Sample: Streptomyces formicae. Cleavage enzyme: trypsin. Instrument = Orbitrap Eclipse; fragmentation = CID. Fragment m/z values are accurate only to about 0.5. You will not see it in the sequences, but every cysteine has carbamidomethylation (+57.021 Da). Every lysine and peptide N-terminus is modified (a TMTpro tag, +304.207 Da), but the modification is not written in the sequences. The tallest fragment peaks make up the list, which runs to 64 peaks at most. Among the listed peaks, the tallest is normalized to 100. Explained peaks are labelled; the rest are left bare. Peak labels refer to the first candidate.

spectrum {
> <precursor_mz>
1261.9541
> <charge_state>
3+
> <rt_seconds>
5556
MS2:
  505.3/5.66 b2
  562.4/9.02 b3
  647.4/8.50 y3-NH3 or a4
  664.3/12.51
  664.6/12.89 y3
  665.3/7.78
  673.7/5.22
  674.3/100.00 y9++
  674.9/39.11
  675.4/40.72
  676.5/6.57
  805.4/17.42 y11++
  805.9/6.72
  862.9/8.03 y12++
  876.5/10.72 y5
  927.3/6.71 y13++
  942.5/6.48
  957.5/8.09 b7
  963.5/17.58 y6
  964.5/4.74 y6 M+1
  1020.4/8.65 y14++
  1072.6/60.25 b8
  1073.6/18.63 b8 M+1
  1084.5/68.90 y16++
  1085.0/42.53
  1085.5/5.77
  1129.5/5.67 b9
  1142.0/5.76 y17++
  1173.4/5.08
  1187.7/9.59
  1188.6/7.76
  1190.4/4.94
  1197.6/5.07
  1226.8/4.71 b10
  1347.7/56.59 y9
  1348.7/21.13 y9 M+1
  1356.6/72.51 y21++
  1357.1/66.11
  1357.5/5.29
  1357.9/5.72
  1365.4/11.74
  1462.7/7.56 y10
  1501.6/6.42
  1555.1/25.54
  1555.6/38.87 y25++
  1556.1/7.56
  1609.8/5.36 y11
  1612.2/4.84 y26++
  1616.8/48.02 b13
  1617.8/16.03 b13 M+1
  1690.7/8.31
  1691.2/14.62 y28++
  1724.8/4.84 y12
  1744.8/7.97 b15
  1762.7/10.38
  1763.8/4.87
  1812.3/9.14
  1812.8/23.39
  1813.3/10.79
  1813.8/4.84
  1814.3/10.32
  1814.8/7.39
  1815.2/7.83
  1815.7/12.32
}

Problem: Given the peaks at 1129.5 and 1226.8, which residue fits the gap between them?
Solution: It works out to 97.3, which fits proline (P) (residue mass 97.1).

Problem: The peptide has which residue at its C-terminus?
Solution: The residue is arginine (R).

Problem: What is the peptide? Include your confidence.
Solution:
1) VTGLPGQDGPFQDGAWEDFDPTWSPDGKR 99%

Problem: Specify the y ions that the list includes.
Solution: y3, y5, y6, y9, y10, y11, y12, y13, y14, y16, y17, y21, y25, y26 and y28.